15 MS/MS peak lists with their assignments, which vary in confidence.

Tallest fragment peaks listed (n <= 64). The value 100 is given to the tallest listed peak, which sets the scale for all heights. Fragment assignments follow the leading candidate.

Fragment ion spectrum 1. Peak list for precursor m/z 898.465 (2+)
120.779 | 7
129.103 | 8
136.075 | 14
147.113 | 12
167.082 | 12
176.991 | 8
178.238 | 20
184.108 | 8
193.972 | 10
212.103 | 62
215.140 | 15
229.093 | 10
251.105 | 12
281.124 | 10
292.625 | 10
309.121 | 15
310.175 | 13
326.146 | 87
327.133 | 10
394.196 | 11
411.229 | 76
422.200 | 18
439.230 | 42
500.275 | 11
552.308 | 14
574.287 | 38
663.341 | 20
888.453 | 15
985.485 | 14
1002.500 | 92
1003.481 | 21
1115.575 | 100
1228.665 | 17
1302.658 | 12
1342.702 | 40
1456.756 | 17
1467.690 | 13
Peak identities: 147.113 = y1 +K, 310.175 = y2 +Y, 411.229 = y3 +T, 574.287 = y4 +Y, 888.453 = y7 +NSL, 1002.500 = y8 +N, 1115.575 = y9 +I, 1228.665 = y10 +L, 1342.702 = y11 +N, 1456.756 = y12 +N, 129.103 = y1-H2O, 394.196 = y3-NH3, 985.485 = y8-NH3, 663.341 = b6-H2O, 215.140 = a2, 184.108 = int(PN-CO), 212.103 = int(PN), 229.093 = int(NN), 326.146 = int(PNN), 439.230 = int(LPNN), 136.075 = immonium Y
Likeliest peptide: ELPNNLINNSLYTYK - 0.99

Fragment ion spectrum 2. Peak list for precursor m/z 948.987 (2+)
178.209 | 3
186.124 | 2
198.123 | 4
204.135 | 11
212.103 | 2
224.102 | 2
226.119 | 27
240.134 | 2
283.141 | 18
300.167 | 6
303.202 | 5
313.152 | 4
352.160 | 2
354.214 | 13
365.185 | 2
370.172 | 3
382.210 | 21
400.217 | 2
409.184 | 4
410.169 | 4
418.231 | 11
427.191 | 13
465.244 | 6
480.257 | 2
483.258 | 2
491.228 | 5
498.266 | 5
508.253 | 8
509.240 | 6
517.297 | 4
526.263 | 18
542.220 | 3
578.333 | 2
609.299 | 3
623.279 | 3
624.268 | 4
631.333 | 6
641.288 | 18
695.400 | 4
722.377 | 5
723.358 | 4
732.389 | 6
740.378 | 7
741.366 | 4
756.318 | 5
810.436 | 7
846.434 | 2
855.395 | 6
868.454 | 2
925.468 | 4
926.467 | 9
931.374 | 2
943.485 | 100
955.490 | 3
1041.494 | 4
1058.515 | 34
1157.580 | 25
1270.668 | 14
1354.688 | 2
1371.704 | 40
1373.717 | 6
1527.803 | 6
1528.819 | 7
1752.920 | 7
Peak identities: 204.135 = y2 +GK, 303.202 = y3 +V, 418.231 = y4 +D, 517.297 = y5 +V, 631.333 = y6 +N, 732.389 = y7 +T, 846.434 = y8 +N, 943.485 = y9 +P, 1058.515 = y10 +D, 1157.580 = y11 +V, 1270.668 = y12 +L, 1371.704 = y13 +T, 1527.803 = y15 +GV, 1752.920 = y17 +PQ, 370.172 = b4, 427.191 = b5 +G, 526.263 = b6 +V, 186.124 = y2-H2O, 400.217 = y4-H2O, 925.468 = y9-H2O, 926.467 = y9-NH3, 1041.494 = y10-NH3, 1354.688 = y13-NH3, 868.454 = y17-NH3 2+, 224.102 = b3-H2O, 352.160 = b4-H2O, 409.184 = b5-H2O, 410.169 = b5-NH3, 508.253 = b6-H2O, 509.240 = b6-NH3, 609.299 = b7-H2O, 722.377 = b8-H2O, 723.358 = b8-NH3, 498.266 = a6, 198.123 = int(PQ-CO), 212.103 = int(PN), 226.119 = int(PQ), 283.141 = int(PQG), 313.152 = int(SPQ), 382.210 = int(PQGV), 483.258 = int(PQGVT), 641.288 = int(PNTNVD), 1528.819 = y15 M+1
Likeliest peptide: GSPQGVTLVDPNTNVDVGK - 0.99

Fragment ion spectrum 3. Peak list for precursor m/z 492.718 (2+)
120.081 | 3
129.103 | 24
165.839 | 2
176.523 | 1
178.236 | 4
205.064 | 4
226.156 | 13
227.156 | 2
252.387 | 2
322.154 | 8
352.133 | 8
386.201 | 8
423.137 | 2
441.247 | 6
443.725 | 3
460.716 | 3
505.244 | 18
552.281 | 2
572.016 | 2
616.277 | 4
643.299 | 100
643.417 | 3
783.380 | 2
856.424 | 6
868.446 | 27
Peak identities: 505.244 = y4, 205.064 = b2 +M[Oxidation]G, 352.133 = b3 +F, 129.103 = y1-H2O, 441.247 = y4-CH4SO, 616.277 = y5-NH3, 460.716 = precursor-CH4SO 2+, 120.081 = immonium F
Likeliest peptide: M[Oxidation]GFQPNM[Oxidation]K - 0.90

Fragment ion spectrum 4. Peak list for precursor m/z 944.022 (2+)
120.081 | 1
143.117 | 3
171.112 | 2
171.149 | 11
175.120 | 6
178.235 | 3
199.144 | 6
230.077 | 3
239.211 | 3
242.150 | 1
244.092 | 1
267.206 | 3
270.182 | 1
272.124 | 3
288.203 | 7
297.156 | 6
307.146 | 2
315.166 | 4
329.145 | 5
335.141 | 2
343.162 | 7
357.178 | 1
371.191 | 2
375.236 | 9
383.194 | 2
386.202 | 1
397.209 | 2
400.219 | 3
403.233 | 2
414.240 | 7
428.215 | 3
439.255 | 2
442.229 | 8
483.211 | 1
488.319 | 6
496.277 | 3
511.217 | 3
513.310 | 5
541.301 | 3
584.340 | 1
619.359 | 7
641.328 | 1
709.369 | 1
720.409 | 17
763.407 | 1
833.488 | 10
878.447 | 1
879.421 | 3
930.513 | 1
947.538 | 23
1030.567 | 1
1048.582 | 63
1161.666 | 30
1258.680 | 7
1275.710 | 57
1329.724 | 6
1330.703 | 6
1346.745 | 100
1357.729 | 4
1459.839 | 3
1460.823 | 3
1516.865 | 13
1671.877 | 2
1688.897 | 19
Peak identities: 175.120 = y1 +R, 288.203 = y2 +L, 375.236 = y3 +S, 488.319 = y4 +L, 619.359 = y5 +M, 720.409 = y6 +T, 833.488 = y7 +L, 947.538 = y8 +N, 1048.582 = y9 +T, 1161.666 = y10 +L, 1275.710 = y11 +N, 1346.745 = y12 +A, 1459.839 = y13 +I, 1516.865 = y14 +G, 1688.897 = y16 +GD, 199.144 = b2 +VV, 371.191 = b4 +GD, 428.215 = b5 +G, 541.301 = b6 +I, 930.513 = y8-NH3, 1030.567 = y9-H2O, 1258.680 = y11-NH3, 1329.724 = y12-NH3, 1671.877 = y16-NH3, 171.149 = a2, 400.219 = a5, 143.117 = int(GI-CO), 171.112 = int(GI), 230.077 = int(GDG), 242.150 = int(GIA), 272.124 = int(VGD), 329.145 = int(VGDG), 343.162 = int(GDGI), 357.178 = int(DGIA)
Likeliest peptide: VVGDGIANLTNLTMLSLR - 0.99

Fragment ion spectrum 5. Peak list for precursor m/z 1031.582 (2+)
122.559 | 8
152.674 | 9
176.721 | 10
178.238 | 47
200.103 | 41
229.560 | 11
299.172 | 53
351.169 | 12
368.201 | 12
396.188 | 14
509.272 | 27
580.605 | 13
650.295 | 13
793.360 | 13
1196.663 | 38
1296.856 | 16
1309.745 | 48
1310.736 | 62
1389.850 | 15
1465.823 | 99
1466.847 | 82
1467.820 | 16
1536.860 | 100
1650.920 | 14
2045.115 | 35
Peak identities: 1196.663 = y10, 1309.745 = y11 +L, 1465.823 = y13 +GV, 1536.860 = y14 +A, 200.103 = b2 +QA, 299.172 = b3 +V, 396.188 = b4-NH3, 509.272 = b5-NH3
Likeliest peptide: QAVNLAGVLENVTLTTYKK - 0.90

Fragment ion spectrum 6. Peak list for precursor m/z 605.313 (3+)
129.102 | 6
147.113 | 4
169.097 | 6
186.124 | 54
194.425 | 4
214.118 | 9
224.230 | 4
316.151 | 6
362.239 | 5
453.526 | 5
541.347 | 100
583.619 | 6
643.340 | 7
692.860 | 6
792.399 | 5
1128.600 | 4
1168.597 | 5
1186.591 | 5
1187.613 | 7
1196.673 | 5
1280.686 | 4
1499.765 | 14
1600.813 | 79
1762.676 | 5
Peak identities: 147.113 = y1 +K, 362.239 = y3 +SK, 1186.591 = y11, 643.340 = y12 2+ +V, 692.860 = y13 2+ +V, 1499.765 = y14 +D, 1600.813 = y15 +T, 214.118 = b2 +NV, 129.102 = y1-H2O, 1168.597 = y11-H2O, 792.399 = y15-NH3 2+, 186.124 = a2, 316.151 = int(VTD)
Likeliest peptide: NVTDVVNTC[Carbamidomethyl]HAAGISKK - 0.90

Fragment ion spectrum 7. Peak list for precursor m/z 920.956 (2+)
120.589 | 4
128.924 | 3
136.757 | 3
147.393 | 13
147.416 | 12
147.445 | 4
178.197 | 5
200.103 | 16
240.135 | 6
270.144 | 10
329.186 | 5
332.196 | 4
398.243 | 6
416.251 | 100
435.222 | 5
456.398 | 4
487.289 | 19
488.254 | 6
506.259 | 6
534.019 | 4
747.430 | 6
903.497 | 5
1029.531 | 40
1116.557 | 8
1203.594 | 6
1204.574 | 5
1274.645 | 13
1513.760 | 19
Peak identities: 1029.531 = y10, 1116.557 = y11 +S, 1203.594 = y12 +S, 1274.645 = y13 +A, 1513.760 = y16 +PAA, 200.103 = b2 +AQ, 506.259 = y10-H2O 2+, 240.135 = int(PAA)
Likeliest peptide: AQQPAAASSPAGDVNSLEK - 0.90

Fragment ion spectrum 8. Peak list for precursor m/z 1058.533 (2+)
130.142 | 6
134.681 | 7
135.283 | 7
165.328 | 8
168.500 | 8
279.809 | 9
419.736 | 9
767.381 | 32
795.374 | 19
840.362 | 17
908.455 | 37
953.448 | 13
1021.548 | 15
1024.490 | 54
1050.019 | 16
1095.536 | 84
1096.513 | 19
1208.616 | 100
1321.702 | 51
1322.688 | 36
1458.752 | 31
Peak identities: 840.362 = y6, 953.448 = y7 +I, 1024.490 = y8 +A, 1095.536 = y9 +A, 1208.616 = y10 +I, 1321.702 = y11 +L, 1458.752 = y12 +H, 795.374 = b8, 908.455 = b9 +L, 1021.548 = b10 +I, 767.381 = a8, 1050.019 = precursor-NH3 2+
Likeliest peptide: IGAQSSNHLIAAIYNEQMR - 0.90

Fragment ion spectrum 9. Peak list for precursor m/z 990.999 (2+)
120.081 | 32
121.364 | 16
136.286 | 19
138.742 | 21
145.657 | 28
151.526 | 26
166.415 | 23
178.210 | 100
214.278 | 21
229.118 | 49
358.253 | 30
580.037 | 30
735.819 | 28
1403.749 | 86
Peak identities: 1403.749 = y12, 229.118 = b2 +DL, 120.081 = immonium F
Likeliest peptide: DLFSDPSLLNQFTQEVK - 0.60; anything else - 0.40

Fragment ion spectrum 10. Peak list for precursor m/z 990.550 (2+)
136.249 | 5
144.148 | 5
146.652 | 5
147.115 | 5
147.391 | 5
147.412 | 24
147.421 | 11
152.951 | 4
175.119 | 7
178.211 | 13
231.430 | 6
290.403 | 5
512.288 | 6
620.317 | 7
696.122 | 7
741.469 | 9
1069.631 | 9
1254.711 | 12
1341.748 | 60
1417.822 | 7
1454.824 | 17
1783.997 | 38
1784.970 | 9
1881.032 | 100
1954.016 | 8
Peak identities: 175.119 = y1 +R, 741.469 = y7, 1069.631 = y10 +SIQ, 1254.711 = y12 +GQ, 1341.748 = y13 +S, 1454.824 = y14 +I, 1783.997 = y17 +PTM, 1881.032 = y18 +P
Likeliest peptide: VPPTMISGQSIQPVVALSR - 0.90

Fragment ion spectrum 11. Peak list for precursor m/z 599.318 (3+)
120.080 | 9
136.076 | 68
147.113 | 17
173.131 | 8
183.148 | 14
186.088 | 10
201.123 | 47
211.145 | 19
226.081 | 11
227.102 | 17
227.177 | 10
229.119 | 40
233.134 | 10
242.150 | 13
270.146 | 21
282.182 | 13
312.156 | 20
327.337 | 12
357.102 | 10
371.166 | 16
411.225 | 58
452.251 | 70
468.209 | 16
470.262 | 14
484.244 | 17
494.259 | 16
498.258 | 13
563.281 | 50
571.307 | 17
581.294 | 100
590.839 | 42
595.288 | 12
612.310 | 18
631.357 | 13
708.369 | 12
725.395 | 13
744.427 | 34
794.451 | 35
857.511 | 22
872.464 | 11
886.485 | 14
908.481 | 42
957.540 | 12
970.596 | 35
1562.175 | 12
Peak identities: 147.113 = y1 +K, 452.251 = y4 +GFT, 794.451 = y7 +TLQ, 908.481 = y8 +N, 371.166 = b3 +NQQ, 484.244 = b4 +I, 612.310 = b5 +Q, 725.395 = b6 +I, 563.281 = y5-NH3, 226.081 = b2-NH3, 595.288 = b5-NH3, 708.369 = b6-NH3, 120.080 = immonium F, 136.076 = immonium Y
Likeliest peptide: NQQIQIYNTLQGFTK - 0.99

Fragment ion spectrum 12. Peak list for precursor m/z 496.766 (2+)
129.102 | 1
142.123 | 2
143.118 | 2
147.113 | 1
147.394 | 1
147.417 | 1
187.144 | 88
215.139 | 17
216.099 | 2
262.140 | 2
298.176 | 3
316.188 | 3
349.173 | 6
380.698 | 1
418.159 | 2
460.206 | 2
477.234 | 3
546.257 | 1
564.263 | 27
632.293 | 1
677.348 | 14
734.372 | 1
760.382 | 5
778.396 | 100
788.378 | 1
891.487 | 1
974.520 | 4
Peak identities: 147.113 = y1 +K, 262.140 = y2 +D, 349.173 = y3 +S, 477.234 = y4 +Q, 564.263 = y5 +S, 677.348 = y6 +L, 778.396 = y7 +T, 891.487 = y8 +I, 215.139 = b2 +TI, 316.188 = b3 +T, 129.102 = y1-H2O, 460.206 = y4-NH3, 546.257 = y5-H2O, 760.382 = y7-H2O, 380.698 = y7-H2O 2+, 298.176 = b3-H2O, 187.144 = a2, 216.099 = int(SQ), 418.159 = int(SQSD)
Likeliest peptide: TITLSQSDK - 0.99

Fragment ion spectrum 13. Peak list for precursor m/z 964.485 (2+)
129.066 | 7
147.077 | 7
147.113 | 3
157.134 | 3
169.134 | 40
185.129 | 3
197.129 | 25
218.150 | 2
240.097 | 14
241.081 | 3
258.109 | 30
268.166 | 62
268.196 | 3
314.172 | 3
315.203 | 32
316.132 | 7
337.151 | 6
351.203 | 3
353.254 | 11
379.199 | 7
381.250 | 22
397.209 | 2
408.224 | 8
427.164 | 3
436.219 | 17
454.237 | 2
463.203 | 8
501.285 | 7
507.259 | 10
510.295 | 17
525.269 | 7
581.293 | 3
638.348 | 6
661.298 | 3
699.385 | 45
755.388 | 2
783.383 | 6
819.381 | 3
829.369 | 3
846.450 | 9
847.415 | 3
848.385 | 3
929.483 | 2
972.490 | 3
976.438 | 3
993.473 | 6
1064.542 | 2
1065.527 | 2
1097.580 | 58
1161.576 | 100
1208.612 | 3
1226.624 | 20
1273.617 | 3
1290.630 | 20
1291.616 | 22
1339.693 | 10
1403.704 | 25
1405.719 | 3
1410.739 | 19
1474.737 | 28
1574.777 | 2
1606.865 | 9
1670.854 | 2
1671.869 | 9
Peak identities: 147.113 = y1 +K, 218.150 = y2 +A, 315.203 = y3 +P, 501.285 = y4 +W, 699.385 = y6 +PT, 846.450 = y7 +F, 993.473 = y8 +M[Oxidation], 1064.542 = y9 +A, 1161.576 = y10 +P, 581.293 = y10 2+, 1290.630 = y11 +E, 1403.704 = y12 +I, 1474.737 = y13 +A, 1670.854 = y15 +PV, 258.109 = b2 +EQ, 454.237 = b4 +PV, 525.269 = b5 +A, 638.348 = b6 +I, 929.483 = y8-CH4SO, 1097.580 = y10-CH4SO, 1226.624 = y11-CH4SO, 1410.739 = y13-CH4SO, 1606.865 = y15-CH4SO, 240.097 = b2-H2O, 241.081 = b2-NH3, 337.151 = b3-H2O, 436.219 = b4-H2O, 507.259 = b5-H2O, 847.415 = b8-NH3, 157.134 = int(AI-CO), 169.134 = int(PV-CO), 185.129 = int(AI), 197.129 = int(PV), 268.166 = int(PVA), 314.172 = int(AIE), 316.132 = int(PAM[Oxidation]), 381.250 = int(PVAI), 463.203 = int(PAM[Oxidation]F), 510.295 = int(PVAIE), 661.298 = int(PAM[Oxidation]FPT)
Likeliest peptide: EQPVAIEPAM[Oxidation]FPTWPAK - 0.99

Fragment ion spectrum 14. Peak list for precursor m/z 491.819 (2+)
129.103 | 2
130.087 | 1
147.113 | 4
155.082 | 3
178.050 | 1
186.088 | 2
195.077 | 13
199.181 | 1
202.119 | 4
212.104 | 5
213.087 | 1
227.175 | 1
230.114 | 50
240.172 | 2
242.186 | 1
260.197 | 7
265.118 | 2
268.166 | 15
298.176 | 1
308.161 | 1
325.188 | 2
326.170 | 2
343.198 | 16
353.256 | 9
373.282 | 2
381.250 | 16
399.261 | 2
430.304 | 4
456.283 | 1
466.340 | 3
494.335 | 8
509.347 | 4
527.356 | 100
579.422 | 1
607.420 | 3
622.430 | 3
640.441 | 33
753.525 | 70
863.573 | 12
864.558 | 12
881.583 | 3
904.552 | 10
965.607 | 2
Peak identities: 147.113 = y1 +K, 260.197 = y2 +L, 373.282 = y3 +L, 430.304 = y4 +G, 527.356 = y5 +P, 640.441 = y6 +L, 753.525 = y7 +L, 881.583 = y8 +Q, 230.114 = b2 +TQ, 343.198 = b3 +L, 456.283 = b4 +L, 129.103 = y1-H2O, 130.087 = y1-NH3, 242.186 = y2-H2O, 864.558 = y8-NH3, 212.104 = b2-H2O, 213.087 = b2-NH3, 325.188 = b3-H2O, 326.170 = b3-NH3, 202.119 = a2, 155.082 = int(PG), 199.181 = int(LL-CO), 227.175 = int(LL), 268.166 = int(LPG), 381.250 = int(LLPG)
Likeliest peptide: TQLLPGLLK - 0.99

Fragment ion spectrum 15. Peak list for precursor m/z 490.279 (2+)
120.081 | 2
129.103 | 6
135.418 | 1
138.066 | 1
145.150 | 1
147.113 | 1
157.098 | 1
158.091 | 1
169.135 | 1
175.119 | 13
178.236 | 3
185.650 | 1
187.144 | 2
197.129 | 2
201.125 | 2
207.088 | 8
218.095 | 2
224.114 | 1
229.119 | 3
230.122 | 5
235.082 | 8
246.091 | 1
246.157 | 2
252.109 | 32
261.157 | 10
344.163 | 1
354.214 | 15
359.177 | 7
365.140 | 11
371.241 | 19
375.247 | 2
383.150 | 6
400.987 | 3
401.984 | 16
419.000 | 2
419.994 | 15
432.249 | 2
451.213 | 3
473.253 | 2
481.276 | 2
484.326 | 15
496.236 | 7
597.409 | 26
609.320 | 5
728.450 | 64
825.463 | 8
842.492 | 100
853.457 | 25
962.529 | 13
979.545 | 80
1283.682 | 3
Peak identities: 175.119 = y1 +R, 371.241 = y3 +PV, 484.326 = y4 +I, 597.409 = y5 +L, 728.450 = y6 +M, 842.492 = y7 +N, 252.109 = b2 +HN, 383.150 = b3 +M, 496.236 = b4 +L, 609.320 = b5 +I, 158.091 = y1-NH3, 354.214 = y3-NH3, 825.463 = y7-NH3, 235.082 = b2-NH3, 365.140 = b3-H2O, 224.114 = a2, 481.276 = precursor-H2O 2+, 169.135 = int(PV-CO), 197.129 = int(PV), 218.095 = int(NM-CO), 246.091 = int(NM), 359.177 = int(NML)
Likeliest peptide: HNMLIPVR - 0.99

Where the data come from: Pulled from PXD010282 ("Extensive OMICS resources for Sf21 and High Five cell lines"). Organisms in this study: Spodoptera frugiperda and Trichoplusia ni. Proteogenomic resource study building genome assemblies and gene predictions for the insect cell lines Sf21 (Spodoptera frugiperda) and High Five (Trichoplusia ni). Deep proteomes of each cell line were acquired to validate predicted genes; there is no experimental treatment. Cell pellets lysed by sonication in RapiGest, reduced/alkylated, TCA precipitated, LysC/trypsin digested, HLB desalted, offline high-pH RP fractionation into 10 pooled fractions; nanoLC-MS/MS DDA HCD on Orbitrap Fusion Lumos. The proteins were cleaved with trypsin. Peaks come from MaxQuant's processed lists, in which most multiply charged fragments are given as 1+.